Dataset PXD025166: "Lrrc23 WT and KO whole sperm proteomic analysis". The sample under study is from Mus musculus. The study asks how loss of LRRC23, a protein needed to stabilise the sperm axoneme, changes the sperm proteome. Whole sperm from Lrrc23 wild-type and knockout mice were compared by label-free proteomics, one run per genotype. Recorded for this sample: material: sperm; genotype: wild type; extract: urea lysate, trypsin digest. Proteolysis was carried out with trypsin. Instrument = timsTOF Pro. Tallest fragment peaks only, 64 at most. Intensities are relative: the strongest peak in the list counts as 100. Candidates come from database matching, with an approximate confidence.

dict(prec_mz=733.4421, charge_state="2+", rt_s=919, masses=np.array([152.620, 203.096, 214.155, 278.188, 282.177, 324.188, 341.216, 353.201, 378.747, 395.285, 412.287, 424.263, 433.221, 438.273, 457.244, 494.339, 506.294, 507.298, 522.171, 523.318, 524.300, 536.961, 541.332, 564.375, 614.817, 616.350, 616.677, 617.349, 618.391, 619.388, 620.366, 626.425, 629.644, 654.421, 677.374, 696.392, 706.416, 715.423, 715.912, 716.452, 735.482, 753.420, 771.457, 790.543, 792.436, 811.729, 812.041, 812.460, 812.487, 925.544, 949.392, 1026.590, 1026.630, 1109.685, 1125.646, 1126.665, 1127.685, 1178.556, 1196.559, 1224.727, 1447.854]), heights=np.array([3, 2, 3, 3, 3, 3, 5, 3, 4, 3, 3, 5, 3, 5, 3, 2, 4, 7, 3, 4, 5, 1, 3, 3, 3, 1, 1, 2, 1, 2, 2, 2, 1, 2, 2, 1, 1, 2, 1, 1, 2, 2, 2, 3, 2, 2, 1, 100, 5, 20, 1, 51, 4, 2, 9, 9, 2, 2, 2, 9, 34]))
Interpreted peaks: 214.155 (a2+); 324.188 (b3-NH3+); 341.216 (b3+); 523.318 (b5-H2O+); 524.300 (b5-NH3+); 541.332 (b5+); 626.425 (a6+); 654.421 (b6+); 812.460 (y8+); 925.544 (y9+); 1026.590 (y10+); 1125.646 (y11+); 1224.727 (y12+)
Proposed sequence: QLVVTLPVALADAR, probability 99%
Modified residues: none
Elemental formula: C66H116N18O19
Calculated monoisotopic mass: 1464.8664 Da
Explained intensity: 57%
Backbone bonds with an ion: 5 of 13
Observed mass: 1464.870 Da
Residues the ladder does not order: Q1-L2, P7-R14